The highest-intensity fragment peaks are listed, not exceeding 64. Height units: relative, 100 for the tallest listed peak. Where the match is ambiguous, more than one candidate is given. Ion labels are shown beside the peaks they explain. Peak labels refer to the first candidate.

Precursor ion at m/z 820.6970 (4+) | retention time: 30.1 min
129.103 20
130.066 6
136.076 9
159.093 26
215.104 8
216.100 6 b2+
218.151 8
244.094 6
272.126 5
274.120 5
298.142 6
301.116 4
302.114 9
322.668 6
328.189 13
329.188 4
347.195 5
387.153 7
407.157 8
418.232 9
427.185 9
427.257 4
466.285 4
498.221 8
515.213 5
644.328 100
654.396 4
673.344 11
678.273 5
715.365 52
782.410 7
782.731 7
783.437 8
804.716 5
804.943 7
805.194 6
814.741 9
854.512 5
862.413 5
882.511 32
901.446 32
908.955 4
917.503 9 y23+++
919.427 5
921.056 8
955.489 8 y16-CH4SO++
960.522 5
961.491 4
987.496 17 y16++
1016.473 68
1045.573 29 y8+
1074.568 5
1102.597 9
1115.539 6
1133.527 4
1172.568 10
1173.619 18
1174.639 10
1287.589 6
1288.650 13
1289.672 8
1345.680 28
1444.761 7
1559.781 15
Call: SQSVKPPELVIKPVQNDM[Oxidation]EVDIPEFLRR (prob. 60%)
Precursor neutral mass: 3278.759 Da
Likely co-fragmented peptide: VDLVAREVYGADGVDWAPEAEAK [z=3] - b2+ 215.10, y2+ 218.15, b3+ 328.19, y3+ 347.20, y4+ 418.23, b4+ 427.26, y6+ 644.33, b6+ 654.40, y7+ 715.37, b7+ 783.44, y8+ 901.45, y9+ 1016.47, b10+ 1102.60, y10+ 1115.54, b11+ 1173.62, y12+ 1287.59, b12+ 1288.65, b13+ 1345.68

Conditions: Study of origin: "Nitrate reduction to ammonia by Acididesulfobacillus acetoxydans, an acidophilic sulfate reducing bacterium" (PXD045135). organism=Acididesulfobacillus acetoxydans. The sample: strain: DSM 29876; material: cells; medium: anoxic basal medium with glycerol and yeast extract; time: mid-exponential phase; treatment: sulfate as electron acceptor (20 mM sulfate). Enzymatic digestion was performed using trypsin. Measured on Orbitrap Exploris 480 (HCD).